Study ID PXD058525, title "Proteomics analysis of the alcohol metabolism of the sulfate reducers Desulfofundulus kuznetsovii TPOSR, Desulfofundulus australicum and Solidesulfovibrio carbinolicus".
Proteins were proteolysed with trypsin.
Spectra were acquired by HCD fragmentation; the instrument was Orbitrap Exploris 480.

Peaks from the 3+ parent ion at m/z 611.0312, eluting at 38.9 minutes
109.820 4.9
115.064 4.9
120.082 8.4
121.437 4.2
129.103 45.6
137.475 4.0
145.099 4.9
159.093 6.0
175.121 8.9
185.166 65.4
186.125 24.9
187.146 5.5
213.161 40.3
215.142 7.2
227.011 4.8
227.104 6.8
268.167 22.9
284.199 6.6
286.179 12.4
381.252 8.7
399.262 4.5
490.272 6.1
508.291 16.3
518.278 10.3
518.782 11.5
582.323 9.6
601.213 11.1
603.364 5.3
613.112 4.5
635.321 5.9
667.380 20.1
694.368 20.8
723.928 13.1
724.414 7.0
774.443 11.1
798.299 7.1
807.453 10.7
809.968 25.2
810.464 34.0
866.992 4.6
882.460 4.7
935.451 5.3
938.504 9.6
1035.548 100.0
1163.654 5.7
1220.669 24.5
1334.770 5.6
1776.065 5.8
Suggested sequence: VLATLLGKPMLWYVAR
Conf.: 99%
PTMs: none; Calculated mass: 1830.0590 Da; Share of listed intensity explained: 76%; Bond coverage: 12 of 15; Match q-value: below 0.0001; Observed mass: 1830.072 Da; Residues whose order the peaks leave open: V1-L2, Y13-A15
Fragment ions: immonium W at 159.09 | y1 at 175.12 | a2 at 185.17 | internal GK at 186.13 | internal TL-CO at 187.15 | b2 at 213.16 | internal TL at 215.14 | internal LAT-H2O at 268.17 | b3 at 284.20 | internal LAT at 286.18 | internal LATL at 399.26 | y4 at 508.29 | y8^2+ at 518.28 | y8^2+ M+1 at 518.78 | y9^2+ at 582.32 | y11^2+ at 667.38 | y5 at 694.37 | y12^2+ at 723.93 | y13^2+ at 774.44 | y6 at 807.45 | y14^2+ at 809.97 | y14^2+ M+1 at 810.46 | y7 at 938.50 | y8 at 1035.55 | y9 at 1163.65 | y10 at 1220.67